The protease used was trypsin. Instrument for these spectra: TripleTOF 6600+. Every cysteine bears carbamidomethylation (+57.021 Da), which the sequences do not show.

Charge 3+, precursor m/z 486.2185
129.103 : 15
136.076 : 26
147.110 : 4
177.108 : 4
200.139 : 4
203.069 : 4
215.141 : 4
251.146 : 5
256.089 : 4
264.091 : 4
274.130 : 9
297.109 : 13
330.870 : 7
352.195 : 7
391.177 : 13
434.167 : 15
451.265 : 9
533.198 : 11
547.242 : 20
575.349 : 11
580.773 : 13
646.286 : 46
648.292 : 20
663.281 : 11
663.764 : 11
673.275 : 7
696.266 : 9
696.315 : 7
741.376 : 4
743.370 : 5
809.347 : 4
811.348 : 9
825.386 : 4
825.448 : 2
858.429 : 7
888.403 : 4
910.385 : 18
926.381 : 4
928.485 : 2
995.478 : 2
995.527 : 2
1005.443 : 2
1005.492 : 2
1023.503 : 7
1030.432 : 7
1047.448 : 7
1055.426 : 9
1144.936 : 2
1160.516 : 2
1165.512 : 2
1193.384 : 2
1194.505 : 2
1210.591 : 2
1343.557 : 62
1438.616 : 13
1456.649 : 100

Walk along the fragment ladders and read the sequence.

Precursor m/z 486.2185, charge 3+, neutral mass 1455.634 Da.

y ions, from the C-terminus, starting at water plus a proton (19.018):
y2 297.109: +278.091 = perhaps D + Y, or F + M, or M + M(+15.99) (order unknown)
y3 434.167: +137.058 = H
y4 547.242: +113.075 = L/I
y5 648.292: +101.050 = T
y6 811.348: +163.056 = Y
y7 926.381: +115.033 = D
y8 1055.426: +129.045 = E
y10 1343.557: +288.131 = perhaps C(+57.02) + K (order unknown)
From the end of the y ladder to the whole peptide (MH+): 113.08 = L/I

Start at 1.007 (a proton) and follow the b series from the N-terminus:
b(n) 646.286: +645.279 = a gap of unknown composition
b(n) 809.347: +163.061 = Y
b(n) 910.385: +101.038 = T

So far the sequence reads L[gap 288.131]EDYTLH[gap 278.091], with masses in place of the unread parts. L = Leu or Ile.

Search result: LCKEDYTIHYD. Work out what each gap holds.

C[Carbamidomethyl]K weighs 288.126, for the gap of 288.131.
YD weighs 278.090, for the gap of 278.091.
Its calculated mass is 1455.634 Da, and the precursor gives 1455.634.

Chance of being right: 99%
Fragment assignments: 136.076 is Y immonium, 274.130 is y4++, 297.109 is y2, 352.195 is internal TIH, 434.167 is y3, 533.198 is internal CKED, 547.242 is y4, 580.773 is b9++, 646.286 is b5, 648.292 is y5, 663.281 is y10-H2O++, 663.764 is y10-NH3++, 809.347 is b6, 811.348 is y6, 910.385 is b7, 926.381 is y7, 1055.426 is y8, 1165.512 is y9-H2O, 1343.557 is y10